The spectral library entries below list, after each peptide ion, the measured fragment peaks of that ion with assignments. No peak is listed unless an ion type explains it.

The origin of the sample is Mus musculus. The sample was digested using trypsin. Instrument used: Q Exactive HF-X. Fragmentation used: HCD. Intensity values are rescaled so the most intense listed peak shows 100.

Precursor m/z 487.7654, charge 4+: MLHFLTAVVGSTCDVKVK
143.117	23	internal-AV-28
145.061	18	internal-GS
147.113	32	y1
157.097	32	internal-VG
171.113	16	internal-AV
171.149	41	internal-VV-28
173.092	15	internal-TA
189.087	12	internal-ST
199.144	17	internal-VV
228.171	19	y2-18
246.181	31	y2
285.135	20	internal-HF
374.276	34	y3
382.190	74	b3
387.711	17	y7-18^2
396.718	36	y7^2
398.218	25	internal-LHF
440.233	33	y8^2
459.740	28	y9-18^2
468.743	66	y9^2
473.345	47	y4
501.267	19	a4
509.272	12	y10-18^2
518.279	30	y10^2
529.259	45	b4
588.372	53	y5
642.344	33	b5
691.382	94	y6
725.379	50	b6-18
743.390	32	b6
792.429	63	y7
796.417	100	b7-18
814.427	80	b7
879.463	31	y8
913.498	42	b8
936.480	99	y9
1035.551	15	y10
Certainty: 0.99